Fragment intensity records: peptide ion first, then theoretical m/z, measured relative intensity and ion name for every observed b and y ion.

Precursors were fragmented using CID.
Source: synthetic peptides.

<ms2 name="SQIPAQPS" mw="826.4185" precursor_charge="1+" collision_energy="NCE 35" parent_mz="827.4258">
<mz>329.182 331.161 497.272 499.251 612.335 625.330 722.383</mz>
<intensity>10 10 10 540 80 1000 20</intensity>
<ion>"b(3)" "y(3)" "b(5)" "y(5)" "y(6)" "b(6)" "b(7)"</ion>
</ms2>

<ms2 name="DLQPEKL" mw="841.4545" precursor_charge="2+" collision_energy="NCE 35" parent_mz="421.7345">
<mz>132.102 229.118 243.650 260.197 307.679 356.187 357.177 364.221 389.239 486.292 583.272 614.351 711.367</mz>
<intensity>40 210 10 50 100 60 360 20 10 1000 40 250 90</intensity>
<ion>"y(1)" "b(2)" "y(4) 2+" "y(2)" "y(5) 2+" "b(6) 2+" "b(3)" "y(6) 2+" "y(3)" "y(4)" "b(5)" "y(5)" "b(6)"</ion>
</ms2>

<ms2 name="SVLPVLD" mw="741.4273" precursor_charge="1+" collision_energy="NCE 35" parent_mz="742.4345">
<mz>247.129 397.245 443.250 496.313 556.334 609.397</mz>
<intensity>30 20 1000 120 190 530</intensity>
<ion>"y(2)" "b(4)" "y(4)" "b(5)" "y(5)" "b(6)"</ion>
</ms2>

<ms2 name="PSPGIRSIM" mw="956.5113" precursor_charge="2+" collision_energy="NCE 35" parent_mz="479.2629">
<mz>150.058 185.092 387.221 404.737 430.737 452.250 506.276 619.360 676.381 773.434 808.468 860.466</mz>
<intensity>10 120 1000 60 70 30 20 10 40 440 20 30</intensity>
<ion>"y(1)" "b(2)" "y(7) 2+" "b(8) 2+" "y(8) 2+" "b(5)" "y(4)" "y(5)" "y(6)" "y(7)" "b(8)" "y(8)"</ion>
</ms2>

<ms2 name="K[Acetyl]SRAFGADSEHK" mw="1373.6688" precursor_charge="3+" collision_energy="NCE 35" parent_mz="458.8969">
<mz>142.589 147.113 207.627 243.145 250.627 258.145 284.172 308.140 316.679 343.659 345.190 372.170 380.709 413.214 414.246 438.222 445.704 481.738 485.283 500.246 546.259 559.273 602.789 615.273 632.352 686.310 689.373 743.332 760.410 875.437 962.469 1091.512</mz>
<intensity>10 50 20 10 130 40 150 180 170 210 240 410 280 70 100 540 140 60 110 330 80 70 300 1000 340 140 300 250 150 150 10 40</intensity>
<ion>"y(2) 2+" "y(1)" "b(3) 2+" "b(4) 2+" "y(4) 2+" "b(2)" "y(2)" "y(5) 2+" "b(5) 2+" "y(6) 2+" "b(6) 2+" "y(7) 2+" "b(7) 2+" "y(3)" "b(3)" "b(8) 2+" "y(8) 2+" "b(9) 2+" "b(4)" "y(4)" "b(10) 2+" "y(10) 2+" "y(11) 2+" "y(5)" "b(5)" "y(6)" "b(6)" "y(7)" "b(7)" "b(8)" "b(9)" "b(10)"</ion>
</ms2>

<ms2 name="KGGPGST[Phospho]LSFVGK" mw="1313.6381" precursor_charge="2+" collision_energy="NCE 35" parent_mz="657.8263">
<mz>186.124 204.134 242.629 243.145 303.203 325.697 333.136 340.198 397.219 416.204 433.194 450.271 459.720 484.251 488.231 506.729 536.757 537.303 556.263 565.268 584.774 593.779 650.387 665.265 778.349 831.401 865.382 918.433 975.455 1012.450 1072.507 1111.518 1129.529 1168.540 1186.550</mz>
<intensity>90 410 80 100 420 110 10 40 200 10 40 480 40 370 110 30 150 1000 330 450 140 590 870 50 240 80 180 110 130 260 210 840 230 290 600</intensity>
<ion>"b(2)" "y(2)" "b(6) 2+" "b(3)" "y(3)" "y(6) 2+" "b(7) 2+" "b(4)" "b(5)" "y(7) 2+" "b(9) 2+" "y(4)" "y(8) 2+" "b(6)" "y(9) 2+" "b(10) 2+" "y(10) 2+" "y(5)" "b(11) 2+" "y(11) 2+" "b(12) 2+" "y(12) 2+" "y(6)" "b(7)" "b(8)" "y(7)" "b(9)" "y(8)" "y(9)" "b(10)" "y(10)" "b(11)" "y(11)" "b(12)" "y(12)"</ion>
</ms2>

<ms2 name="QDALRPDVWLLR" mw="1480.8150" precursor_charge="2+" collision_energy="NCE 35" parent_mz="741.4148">
<mz>341.188 401.287 527.811 541.275 584.315 587.366 597.817 619.872 677.385 686.435 796.395 895.463 898.515 1081.542 1194.627 1307.711</mz>
<intensity>10 20 20 30 60 30 30 1000 20 420 320 30 210 30 50 70</intensity>
<ion>"b(6) 2+" "y(3)" "y(8) 2+" "b(9) 2+" "b(5)" "y(4)" "b(10) 2+" "y(10) 2+" "y(11) 2+" "y(5)" "b(7)" "b(8)" "y(7)" "b(9)" "b(10)" "b(11)"</ion>
</ms2>

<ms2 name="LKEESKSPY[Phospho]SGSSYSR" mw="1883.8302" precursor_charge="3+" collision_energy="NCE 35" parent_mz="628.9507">
<mz>242.186 371.229 425.214 450.245 500.271 512.246 542.211 571.760 585.727 587.304 599.278 615.276 643.787 649.774 656.300 687.303 693.290 715.398 730.819 743.332 757.812 802.430 812.351 822.333 886.380 986.362 1083.414 1170.446</mz>
<intensity>70 30 20 10 30 30 1000 120 360 70 60 50 30 30 100 20 150 260 20 150 40 170 20 360 30 30 80 50</intensity>
<ion>"b(2)" "b(3)" "y(3)" "b(8) 2+" "b(4)" "y(4)" "y(9) 2+" "b(9) 2+" "y(10) 2+" "b(5)" "y(5)" "b(10) 2+" "b(11) 2+" "y(11) 2+" "y(6)" "b(12) 2+" "y(12) 2+" "b(6)" "b(13) 2+" "y(7)" "y(13) 2+" "b(7)" "b(14) 2+" "y(14) 2+" "y(15) 2+" "y(8)" "y(9)" "y(10)"</ion>
</ms2>

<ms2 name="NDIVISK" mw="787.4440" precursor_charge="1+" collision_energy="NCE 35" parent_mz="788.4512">
<mz>230.077 234.145 343.161 347.229 442.230 446.297 555.314 559.381 642.346 674.408</mz>
<intensity>50 70 980 360 1000 270 270 780 120 60</intensity>
<ion>"b(2)" "y(2)" "b(3)" "y(3)" "b(4)" "y(4)" "b(5)" "y(5)" "b(6)" "y(6)"</ion>
</ms2>

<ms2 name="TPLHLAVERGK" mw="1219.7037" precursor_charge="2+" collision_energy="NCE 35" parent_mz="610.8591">
<mz>199.108 204.134 294.677 312.192 360.235 431.245 449.251 455.267 489.278 509.296 511.809 537.806 560.335 562.335 588.346 633.372 659.383 732.440 772.468 861.483 909.526 1017.584 1022.611 1074.605</mz>
<intensity>20 10 100 40 130 80 150 590 170 120 430 130 160 290 1000 80 710 90 600 100 330 30 90 40</intensity>
<ion>"b(2)" "y(2)" "y(5) 2+" "b(3)" "y(3)" "b(8) 2+" "b(4)" "y(8) 2+" "y(4)" "b(9) 2+" "y(9) 2+" "b(10) 2+" "y(10) 2+" "b(5)" "y(5)" "b(6)" "y(6)" "b(7)" "y(7)" "b(8)" "y(8)" "b(9)" "y(9)" "b(10)"</ion>
</ms2>

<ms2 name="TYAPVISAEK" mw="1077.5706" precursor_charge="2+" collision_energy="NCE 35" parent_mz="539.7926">
<mz>265.118 336.155 372.219 407.737 434.225 532.277 547.309 645.361 646.377 743.430 814.467 932.472</mz>
<intensity>568 395 86 247 49 25 25 37 25 914 1000 37</intensity>
<ion>"b(2)" "b(3)" "y(7) 2+" "y(8) 2+" "y(4)" "b(5)" "y(5)" "b(6)" "y(6)" "y(7)" "y(8)" "b(9)"</ion>
</ms2>

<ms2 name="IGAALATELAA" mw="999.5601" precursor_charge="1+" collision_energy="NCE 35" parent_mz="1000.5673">
<mz>426.271 497.308 504.266 575.304 598.356 688.388 727.398 830.462 840.483 911.520</mz>
<intensity>20 40 40 30 50 20 390 30 660 1000</intensity>
<ion>"b(5)" "b(6)" "y(5)" "y(6)" "b(7)" "y(7)" "b(8)" "y(9)" "b(9)" "b(10)"</ion>
</ms2>

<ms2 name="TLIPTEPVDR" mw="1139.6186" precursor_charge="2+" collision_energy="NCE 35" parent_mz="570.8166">
<mz>215.139 328.223 407.209 463.751 486.267 655.366 813.410 926.494</mz>
<intensity>220 240 240 200 20 20 1000 80</intensity>
<ion>"b(2)" "b(3)" "y(7) 2+" "y(8) 2+" "y(4)" "b(6)" "y(7)" "y(8)"</ion>
</ms2>